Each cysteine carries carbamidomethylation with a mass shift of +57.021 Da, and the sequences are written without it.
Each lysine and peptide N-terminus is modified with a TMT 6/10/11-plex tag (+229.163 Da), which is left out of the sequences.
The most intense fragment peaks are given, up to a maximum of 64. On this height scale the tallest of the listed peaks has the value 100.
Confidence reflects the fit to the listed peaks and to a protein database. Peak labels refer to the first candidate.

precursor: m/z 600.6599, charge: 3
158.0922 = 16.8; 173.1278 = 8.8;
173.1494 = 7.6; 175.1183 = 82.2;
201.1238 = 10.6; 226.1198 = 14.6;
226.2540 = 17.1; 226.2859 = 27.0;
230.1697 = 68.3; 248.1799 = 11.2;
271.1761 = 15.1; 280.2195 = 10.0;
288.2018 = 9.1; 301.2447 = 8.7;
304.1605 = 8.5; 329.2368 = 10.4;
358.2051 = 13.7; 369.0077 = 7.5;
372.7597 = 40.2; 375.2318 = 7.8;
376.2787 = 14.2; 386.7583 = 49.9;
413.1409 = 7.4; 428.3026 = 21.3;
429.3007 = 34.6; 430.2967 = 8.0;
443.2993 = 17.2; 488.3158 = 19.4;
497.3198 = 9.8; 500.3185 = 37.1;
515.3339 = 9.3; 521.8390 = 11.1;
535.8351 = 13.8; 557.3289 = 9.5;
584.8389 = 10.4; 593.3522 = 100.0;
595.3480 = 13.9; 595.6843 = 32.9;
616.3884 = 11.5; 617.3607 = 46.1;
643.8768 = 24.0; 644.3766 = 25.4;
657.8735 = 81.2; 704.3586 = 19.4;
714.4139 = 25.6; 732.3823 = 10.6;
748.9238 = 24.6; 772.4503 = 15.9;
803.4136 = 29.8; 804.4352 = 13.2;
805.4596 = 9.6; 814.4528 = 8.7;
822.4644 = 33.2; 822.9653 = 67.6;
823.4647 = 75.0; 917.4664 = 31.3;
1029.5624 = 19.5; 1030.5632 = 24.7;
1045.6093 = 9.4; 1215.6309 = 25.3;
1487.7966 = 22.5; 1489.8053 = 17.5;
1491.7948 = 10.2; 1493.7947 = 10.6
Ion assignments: y1-NH3 = 158.0922, y1 = 175.1183, cleaved tag = 230.1697, a1 = 301.2447, y2 = 304.1605, b1 = 329.2368, b2 = 428.3026, b3-H2O = 497.3198, b3 = 515.3339, b4 = 644.3766, y6 = 704.3586, b5 = 772.4503, y7 = 803.4136
Likeliest peptide: VVSEQPQVGTLEER
How sure: 0.99
Other candidates: -
Mods: only the fixed ones | Molecular formula: C74[13C]4H131N20[15N]O27 | Calculated mass: 1798.9628 Da | Mass error: -2.7 ppm | From protein: Centriole and centriolar satellite protein OFD1 (OFD1, O75665) | Position in protein: 697-710 | Residues whose order the peaks leave open: P6-Q7, G9-E12

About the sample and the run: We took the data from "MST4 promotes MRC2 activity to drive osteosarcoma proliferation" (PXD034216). Species sampled: Homo sapiens. The sample: strain: SaOS-2; material: osteosarcoma cells; tmt mix: MST4 overexpression and empty vector control, three replicates each. Proteolytic enzyme: trypsin. Run on Orbitrap Fusion, fragmented with HCD.